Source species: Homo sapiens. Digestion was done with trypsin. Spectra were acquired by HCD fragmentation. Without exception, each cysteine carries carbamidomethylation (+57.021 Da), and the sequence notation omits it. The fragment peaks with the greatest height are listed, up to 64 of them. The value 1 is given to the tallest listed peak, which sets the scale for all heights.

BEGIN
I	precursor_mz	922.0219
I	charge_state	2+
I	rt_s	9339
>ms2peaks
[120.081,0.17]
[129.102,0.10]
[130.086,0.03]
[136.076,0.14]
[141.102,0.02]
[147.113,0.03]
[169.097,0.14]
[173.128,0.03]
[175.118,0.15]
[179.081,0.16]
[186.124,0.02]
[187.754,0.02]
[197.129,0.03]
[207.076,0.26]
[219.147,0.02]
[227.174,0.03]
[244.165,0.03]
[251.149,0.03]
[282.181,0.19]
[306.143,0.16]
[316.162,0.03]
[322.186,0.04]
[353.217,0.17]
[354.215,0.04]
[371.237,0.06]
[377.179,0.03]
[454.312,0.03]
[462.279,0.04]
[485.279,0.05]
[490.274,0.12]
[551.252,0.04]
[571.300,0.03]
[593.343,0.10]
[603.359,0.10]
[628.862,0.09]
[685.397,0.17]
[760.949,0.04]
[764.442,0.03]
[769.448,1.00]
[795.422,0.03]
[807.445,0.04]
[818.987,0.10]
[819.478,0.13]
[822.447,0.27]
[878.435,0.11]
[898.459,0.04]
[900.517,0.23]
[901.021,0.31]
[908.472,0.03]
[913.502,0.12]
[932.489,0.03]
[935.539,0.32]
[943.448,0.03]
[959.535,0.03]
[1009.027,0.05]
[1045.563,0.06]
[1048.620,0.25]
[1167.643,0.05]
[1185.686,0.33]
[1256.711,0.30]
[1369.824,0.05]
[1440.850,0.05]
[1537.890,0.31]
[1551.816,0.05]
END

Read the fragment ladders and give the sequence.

The precursor m/z of 922.0219 at charge 2+ translates to a neutral mass of 1842.029 Da.

For the y series, read from the C-terminus and start from water plus a proton (19.018):
y1 175.118: +156.100 = R
y3 371.237: +196.119 = a gap (could be P + V, in either order)
y4 485.279: +114.042 = N
y6 685.397: +200.118 = a gap (could be L/I + S, or T + V, in either order)
y7 822.447: +137.050 = H
y8 935.539: +113.092 = L/I
y9 1048.620: +113.081 = L/I
y10 1185.686: +137.066 = H
y11 1256.711: +71.025 = A
y13 1440.850: +184.139 = a gap (could be A + L/I, in either order)
y14 1537.890: +97.040 = P
Final y -> MH+: 305.15 = a gap of unknown composition

From the N-terminus, the b series, with one proton (1.007) as its origin:
b1 207.076: +206.069 = Y with the terminal +43.01
b2 306.143: +99.067 = V

These singly charged ions give only part of the sequence: [Carbamyl]-YVP[184.139]AHLLH[200.118]N[196.119]R. Each L may be isoleucine.

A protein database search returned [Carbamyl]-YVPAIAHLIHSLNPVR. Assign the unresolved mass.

184.139 = AI (calculated 184.121)
200.118 = SL (calculated 200.116)
196.119 = PV (calculated 196.121)
The whole peptide comes to 1842.026 Da, against 1842.029 measured.

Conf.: almost certain, 99%
Annotated peaks: 136.076: immonium Y, 141.102: PA-CO internal, 169.097: PA internal, 175.118: y1, 179.081: a1, 197.129: VP internal, 207.076: b1, 227.174: LI internal, 251.149: HL internal, 282.181: PAI internal, 306.143: b2, 322.186: IAH internal, 353.217: PAIA internal, 354.215: y3-NH3, 371.237: y3, 485.279: y4, 490.274: PAIAH internal, 593.343: y10^2+, 603.359: PAIAHL internal, 628.862: y11^2+, 685.397: y6, 769.448: y14^2+, 818.987: y15^2+, 822.447: y7, 913.502: parent-NH3^2+, 935.539: y8, 1048.620: y9, 1185.686: y10, 1256.711: y11, 1440.850: y13, 1537.890: y14